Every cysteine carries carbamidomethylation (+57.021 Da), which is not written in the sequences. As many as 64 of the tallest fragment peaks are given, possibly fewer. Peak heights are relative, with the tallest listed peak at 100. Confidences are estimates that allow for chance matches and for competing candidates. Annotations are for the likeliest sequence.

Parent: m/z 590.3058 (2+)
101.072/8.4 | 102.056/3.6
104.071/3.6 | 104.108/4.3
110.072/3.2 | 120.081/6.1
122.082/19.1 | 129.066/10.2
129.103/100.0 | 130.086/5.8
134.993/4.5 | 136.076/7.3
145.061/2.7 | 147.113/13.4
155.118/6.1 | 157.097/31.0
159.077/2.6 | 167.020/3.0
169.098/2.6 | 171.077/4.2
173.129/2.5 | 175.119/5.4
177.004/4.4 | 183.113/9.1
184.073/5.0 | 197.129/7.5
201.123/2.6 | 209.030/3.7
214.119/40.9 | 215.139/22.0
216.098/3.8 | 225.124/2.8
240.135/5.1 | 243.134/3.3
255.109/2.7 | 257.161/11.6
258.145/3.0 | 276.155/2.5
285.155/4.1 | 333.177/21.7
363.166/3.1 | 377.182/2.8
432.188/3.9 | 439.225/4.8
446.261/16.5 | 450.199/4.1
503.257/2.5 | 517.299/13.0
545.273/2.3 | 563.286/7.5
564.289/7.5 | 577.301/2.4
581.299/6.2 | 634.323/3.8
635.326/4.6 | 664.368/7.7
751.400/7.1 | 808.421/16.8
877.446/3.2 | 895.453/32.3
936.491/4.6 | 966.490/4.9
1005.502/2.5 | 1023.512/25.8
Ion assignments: 147.11: y1, 276.16: y2, 333.18: y3, 446.26: y4, 517.30: y5, 664.37: y6, 751.40: y7, 808.42: y8, 895.45: y9, 966.49: y10, 1023.51: y11, 157.10: b2, 214.12: b3, 285.16: b4, 130.09: y1-NH3, 258.15: y2-H2O, 877.45: y9-H2O, 439.23: y9-H2O^2, 1005.50: y11-H2O, 503.26: y11-H2O^2, 129.10: a2, 257.16: a4, 581.30: precursor-H2O^2, 101.07: int GA-CO, 129.07: int GA, 145.06: int SG, 159.08: int AS, 216.10: int GAS, 363.17: int GSFA, 102.06: imm. E, 120.08: imm. F
Call: GVGASGSFALGEK [near certain]
Modified residues: none; Molecular formula: C51H82N14O18; Precursor error: +3.3 ppm; Bond coverage: 11 of 12; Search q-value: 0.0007; Measured neutral mass: 1178.597 Da; Residues whose order the peaks leave open: G1-V2

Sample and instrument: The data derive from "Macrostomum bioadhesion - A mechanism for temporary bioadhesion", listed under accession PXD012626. The sample originates from Macrostomum lignano. Sample conditions: strain: DV1. Digestion was done with trypsin. Data were collected with HCD fragmentation on Q Exactive.